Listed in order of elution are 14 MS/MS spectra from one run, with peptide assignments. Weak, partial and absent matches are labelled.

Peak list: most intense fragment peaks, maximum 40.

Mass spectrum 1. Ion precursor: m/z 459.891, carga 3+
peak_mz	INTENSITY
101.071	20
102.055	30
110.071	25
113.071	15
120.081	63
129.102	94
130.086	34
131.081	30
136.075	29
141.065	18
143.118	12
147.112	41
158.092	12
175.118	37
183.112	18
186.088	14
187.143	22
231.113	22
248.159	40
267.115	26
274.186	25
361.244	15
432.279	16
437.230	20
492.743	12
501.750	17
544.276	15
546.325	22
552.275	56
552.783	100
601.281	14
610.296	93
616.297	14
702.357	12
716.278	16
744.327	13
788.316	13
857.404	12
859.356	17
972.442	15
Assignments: no assignments
Shortlist: unknown

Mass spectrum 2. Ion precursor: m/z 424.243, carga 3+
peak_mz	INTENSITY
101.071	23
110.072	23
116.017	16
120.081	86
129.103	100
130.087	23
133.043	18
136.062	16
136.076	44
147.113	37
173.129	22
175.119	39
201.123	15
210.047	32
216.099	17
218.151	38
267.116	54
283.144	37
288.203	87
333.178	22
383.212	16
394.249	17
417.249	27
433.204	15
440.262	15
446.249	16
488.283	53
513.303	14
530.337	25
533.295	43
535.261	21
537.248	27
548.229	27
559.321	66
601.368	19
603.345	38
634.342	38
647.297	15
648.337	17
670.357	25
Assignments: 101.071 immonium Q; 175.119 y_1; 288.203 y_2; 417.249 y_3; 488.283 y_4; 513.303 b_5; 559.321 y_5; 670.357 y_6-NH3
Shortlist: {"LKGVDAQAAELR": "almost certain"}
Elemental formula: C54H95N17O18
Calculated mass: 1269.7041 Da
Organism: Toxoplasma gondii
Likely co-fragmented peptide: KFTC(cam)VTSLDAK (3+, m/z 423.89): 147.113 y_1; 218.151 y_2; 333.178 y_3; 533.295 y_5; 537.248 b_4; 634.342 y_6

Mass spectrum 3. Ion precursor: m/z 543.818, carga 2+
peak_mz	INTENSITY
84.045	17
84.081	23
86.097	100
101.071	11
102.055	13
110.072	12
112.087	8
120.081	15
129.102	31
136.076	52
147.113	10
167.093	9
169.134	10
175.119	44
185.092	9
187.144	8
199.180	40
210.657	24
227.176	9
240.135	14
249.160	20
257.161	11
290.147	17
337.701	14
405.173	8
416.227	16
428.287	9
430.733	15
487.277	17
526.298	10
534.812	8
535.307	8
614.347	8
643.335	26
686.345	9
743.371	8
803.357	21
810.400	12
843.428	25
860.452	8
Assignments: no assignments
Shortlist: no peptide assigned

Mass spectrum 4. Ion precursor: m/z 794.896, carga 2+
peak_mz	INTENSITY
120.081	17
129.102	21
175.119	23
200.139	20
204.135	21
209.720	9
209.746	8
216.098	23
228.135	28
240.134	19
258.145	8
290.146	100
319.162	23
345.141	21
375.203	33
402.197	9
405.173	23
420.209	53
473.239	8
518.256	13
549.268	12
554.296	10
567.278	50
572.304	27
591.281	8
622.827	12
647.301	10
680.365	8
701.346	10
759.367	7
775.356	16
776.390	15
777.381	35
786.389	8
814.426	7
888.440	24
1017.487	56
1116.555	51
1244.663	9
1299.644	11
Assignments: no assignments
Shortlist: unidentified

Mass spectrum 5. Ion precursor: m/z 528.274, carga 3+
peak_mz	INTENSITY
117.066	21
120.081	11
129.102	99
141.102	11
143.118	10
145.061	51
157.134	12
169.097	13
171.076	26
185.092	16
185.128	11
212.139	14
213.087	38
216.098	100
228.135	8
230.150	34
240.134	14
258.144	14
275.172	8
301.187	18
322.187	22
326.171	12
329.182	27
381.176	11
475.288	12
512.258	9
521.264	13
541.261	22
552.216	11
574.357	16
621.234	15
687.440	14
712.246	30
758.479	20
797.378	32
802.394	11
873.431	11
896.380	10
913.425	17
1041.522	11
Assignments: no assignments
Shortlist: no confident match

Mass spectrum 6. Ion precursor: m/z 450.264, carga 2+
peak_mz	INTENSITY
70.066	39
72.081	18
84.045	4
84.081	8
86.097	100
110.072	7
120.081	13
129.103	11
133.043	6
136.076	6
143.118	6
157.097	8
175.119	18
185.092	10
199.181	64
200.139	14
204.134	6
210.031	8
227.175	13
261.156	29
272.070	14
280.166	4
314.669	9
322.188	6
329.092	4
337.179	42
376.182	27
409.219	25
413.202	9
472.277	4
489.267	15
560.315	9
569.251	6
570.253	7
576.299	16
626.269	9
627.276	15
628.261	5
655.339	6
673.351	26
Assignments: no assignments
Shortlist: no reliable match

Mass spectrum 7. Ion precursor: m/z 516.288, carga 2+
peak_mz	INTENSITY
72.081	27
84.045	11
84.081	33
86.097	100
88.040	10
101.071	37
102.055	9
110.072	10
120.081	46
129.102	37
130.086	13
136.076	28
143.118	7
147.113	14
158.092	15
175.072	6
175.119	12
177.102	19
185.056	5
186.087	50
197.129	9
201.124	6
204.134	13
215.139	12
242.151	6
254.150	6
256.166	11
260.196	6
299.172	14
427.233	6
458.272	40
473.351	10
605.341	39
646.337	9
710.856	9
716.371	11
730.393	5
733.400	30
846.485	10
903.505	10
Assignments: no assignments
Shortlist: no confident match

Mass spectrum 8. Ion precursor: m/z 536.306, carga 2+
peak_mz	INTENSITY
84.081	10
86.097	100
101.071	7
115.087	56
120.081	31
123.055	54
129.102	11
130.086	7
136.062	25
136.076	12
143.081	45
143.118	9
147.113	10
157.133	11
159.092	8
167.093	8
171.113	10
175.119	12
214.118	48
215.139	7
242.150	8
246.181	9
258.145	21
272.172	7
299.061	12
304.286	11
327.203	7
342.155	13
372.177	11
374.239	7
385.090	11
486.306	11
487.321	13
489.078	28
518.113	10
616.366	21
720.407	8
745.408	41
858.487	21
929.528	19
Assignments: 86.097 immonium L/I; 101.071 immonium Q; 115.087 a_2; 143.081 b_2; 175.119 y_1; 214.118 b_3; 242.150 internal LQ; 327.203 b_4; 745.408 y_7; 858.487 y_8; 929.528 y_9
Shortlist: {"AAALQAASRGR": "about even"}

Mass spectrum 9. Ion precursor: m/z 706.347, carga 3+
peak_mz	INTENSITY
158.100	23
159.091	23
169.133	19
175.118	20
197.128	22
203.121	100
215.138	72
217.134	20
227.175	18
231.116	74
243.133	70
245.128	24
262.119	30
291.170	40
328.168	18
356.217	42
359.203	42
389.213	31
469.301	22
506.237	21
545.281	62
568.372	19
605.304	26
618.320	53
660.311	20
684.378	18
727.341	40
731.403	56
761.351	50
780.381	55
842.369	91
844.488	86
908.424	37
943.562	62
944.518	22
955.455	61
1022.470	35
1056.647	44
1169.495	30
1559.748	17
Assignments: no assignments
Shortlist: no reliable match

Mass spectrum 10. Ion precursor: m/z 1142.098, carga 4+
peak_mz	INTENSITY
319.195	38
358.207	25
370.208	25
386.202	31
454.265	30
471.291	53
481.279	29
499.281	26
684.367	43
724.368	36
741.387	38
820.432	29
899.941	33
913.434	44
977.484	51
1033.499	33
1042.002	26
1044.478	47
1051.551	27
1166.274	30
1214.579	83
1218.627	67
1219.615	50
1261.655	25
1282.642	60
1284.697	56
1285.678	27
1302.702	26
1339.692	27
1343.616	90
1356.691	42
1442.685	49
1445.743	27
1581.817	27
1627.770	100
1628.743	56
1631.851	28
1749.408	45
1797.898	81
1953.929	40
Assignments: no assignments
Shortlist: unknown

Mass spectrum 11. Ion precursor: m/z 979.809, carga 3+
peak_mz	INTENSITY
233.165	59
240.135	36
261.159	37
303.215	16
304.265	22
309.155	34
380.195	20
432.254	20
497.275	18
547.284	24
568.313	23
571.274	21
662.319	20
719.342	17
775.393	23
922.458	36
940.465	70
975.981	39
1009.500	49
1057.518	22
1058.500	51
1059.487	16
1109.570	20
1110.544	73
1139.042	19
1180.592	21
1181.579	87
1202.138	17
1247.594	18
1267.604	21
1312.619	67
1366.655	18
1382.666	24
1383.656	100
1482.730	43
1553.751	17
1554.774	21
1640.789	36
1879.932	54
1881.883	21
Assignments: no assignments
Shortlist: no peptide assigned
Some peaks fit a peptide that may have been co-isolated: FLGQGSAYYAPAASAVAMATSFLNDEKR (3+, m/z 979.48): 261.159 b_2; 303.215 y_2; 432.254 y_3; 547.284 y_4; 1058.500 b_10; 1180.592 y_10; 1382.666 y_12

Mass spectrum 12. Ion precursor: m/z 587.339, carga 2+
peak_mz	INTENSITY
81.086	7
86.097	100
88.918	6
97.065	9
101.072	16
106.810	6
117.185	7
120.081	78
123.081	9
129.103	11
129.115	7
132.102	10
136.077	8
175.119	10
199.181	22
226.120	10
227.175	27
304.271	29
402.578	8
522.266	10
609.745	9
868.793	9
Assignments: no assignments
Shortlist: unassigned

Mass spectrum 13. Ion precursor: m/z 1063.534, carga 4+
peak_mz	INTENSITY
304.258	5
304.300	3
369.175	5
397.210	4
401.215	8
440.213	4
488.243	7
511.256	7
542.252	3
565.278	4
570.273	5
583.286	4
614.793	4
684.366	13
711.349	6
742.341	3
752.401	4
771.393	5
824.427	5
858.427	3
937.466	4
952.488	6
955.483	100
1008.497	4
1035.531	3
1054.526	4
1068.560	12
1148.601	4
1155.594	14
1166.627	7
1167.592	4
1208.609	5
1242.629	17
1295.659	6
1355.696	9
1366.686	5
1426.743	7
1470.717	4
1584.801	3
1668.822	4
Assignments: no assignments
Shortlist: unknown

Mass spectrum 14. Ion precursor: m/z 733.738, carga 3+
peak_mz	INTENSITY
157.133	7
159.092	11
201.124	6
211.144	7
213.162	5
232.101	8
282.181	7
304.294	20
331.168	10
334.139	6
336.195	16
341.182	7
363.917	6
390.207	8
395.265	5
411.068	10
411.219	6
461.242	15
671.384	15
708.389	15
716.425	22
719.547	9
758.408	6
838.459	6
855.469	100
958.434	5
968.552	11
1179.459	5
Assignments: 201.124 internal LS; 211.144 internal LP; 282.181 internal PLA; 336.195 y_7^2; 341.182 b_4-H2O; 390.207 y_4; 461.242 y_5; 671.384 y_7; 758.408 y_8; 855.469 y_9; 968.552 y_10
Shortlist: {"ATSVLLMDLSSLLPSPLAASGR": "highly likely"}
Elemental formula: C96H167N25O31S
Calculated mass: 2198.1981 Da
Organism: Toxoplasma gondii

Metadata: The sample material stems from Toxoplasma gondii GT1. Sample details: material: tachyzoites. Proteolytic enzyme: trypsin. The instrument in this experiment was Q Exactive.